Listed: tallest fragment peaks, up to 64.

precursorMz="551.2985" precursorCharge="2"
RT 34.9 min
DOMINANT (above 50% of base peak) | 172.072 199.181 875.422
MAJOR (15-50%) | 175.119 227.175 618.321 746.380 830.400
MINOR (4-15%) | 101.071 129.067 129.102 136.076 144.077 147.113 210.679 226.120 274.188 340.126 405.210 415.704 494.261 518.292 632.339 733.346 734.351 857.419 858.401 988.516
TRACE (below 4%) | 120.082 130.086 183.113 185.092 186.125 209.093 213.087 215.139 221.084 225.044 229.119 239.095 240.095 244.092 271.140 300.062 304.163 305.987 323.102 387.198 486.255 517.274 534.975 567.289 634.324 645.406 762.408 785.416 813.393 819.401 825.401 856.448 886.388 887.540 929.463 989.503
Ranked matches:
#1 LIENNLTER	99%
PTMs: none
Elemental formula: C46H80N14O17
Calculated monoisotopic mass: 1100.5826 Da
Precursor error: -0.1 ppm
Bond coverage: 8 of 8
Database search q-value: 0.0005
From protein: Stage 0 sporulation protein,DNA-binding protein Spo0J-like (CD630_36730, Q181S5)
Organism: Clostridioides difficile
Order not shown by the fragments: none
Peak labels: 175.119 y1, 199.181 a2, 215.139 int. LT, 227.175 b2, 244.092 int. EN, 304.163 y2, 387.198 y3-H2O, 405.210 y3, 518.292 y4, 632.339 y5, 746.380 y6, 857.419 y7-H2O, 858.401 y7-NH3, 875.422 y7, 988.516 y8

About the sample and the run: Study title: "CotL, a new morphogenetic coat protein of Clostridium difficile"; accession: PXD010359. Taxonomy: Clostridioides difficile 630. Experimental condition: strain: 630; material: spores; extract: total spore proteins, urea 8 M. Proteolytic enzyme: trypsin. MS/MS on Q Exactive HF, fragmentation by HCD.